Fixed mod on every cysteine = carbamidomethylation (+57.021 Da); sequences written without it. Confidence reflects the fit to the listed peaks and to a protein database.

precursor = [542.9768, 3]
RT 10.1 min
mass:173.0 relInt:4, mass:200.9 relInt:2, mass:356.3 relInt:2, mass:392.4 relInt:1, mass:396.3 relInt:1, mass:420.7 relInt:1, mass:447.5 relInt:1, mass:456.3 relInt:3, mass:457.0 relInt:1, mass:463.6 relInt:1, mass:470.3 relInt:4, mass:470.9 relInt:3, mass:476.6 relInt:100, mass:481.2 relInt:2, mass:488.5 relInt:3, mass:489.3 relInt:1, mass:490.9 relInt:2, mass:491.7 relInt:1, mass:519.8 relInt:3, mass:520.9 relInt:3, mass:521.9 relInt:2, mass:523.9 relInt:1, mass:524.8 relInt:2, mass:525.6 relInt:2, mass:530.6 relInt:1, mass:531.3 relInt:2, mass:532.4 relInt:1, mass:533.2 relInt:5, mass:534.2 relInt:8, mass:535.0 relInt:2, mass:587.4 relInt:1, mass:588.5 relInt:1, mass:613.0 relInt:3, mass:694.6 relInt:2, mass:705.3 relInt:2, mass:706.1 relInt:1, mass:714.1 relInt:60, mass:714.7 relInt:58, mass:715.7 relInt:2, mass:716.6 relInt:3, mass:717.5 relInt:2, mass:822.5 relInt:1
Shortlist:
  SIPVRKDDEVTIVR | good, 90%
Molecular formula: C70H123N21O23
Theoretical neutral mass: 1625.9101 Da
Bonds covered: 3 of 13
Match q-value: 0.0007
From protein: 60S ribosomal protein L26 (LEL_08357, A0A168F7I5)
Location: 47-60
Precursor neutral mass: 1625.909 Da
Stretches of unproven order: S1-I2, P3-D8, E9-V10, T11-R14
Annotated peaks:
ion	m/z
b8 2+	456.3
y12 3+	476.6
y4	488.5
y4 isotope	489.3
y12 2+	714.1
y6	716.6

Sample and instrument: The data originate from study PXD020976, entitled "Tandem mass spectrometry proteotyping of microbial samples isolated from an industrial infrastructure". Proteins were proteolysed with trypsin. Instrument | LTQ Orbitrap. The fragment scans are low resolution (about ±0.5 m/z).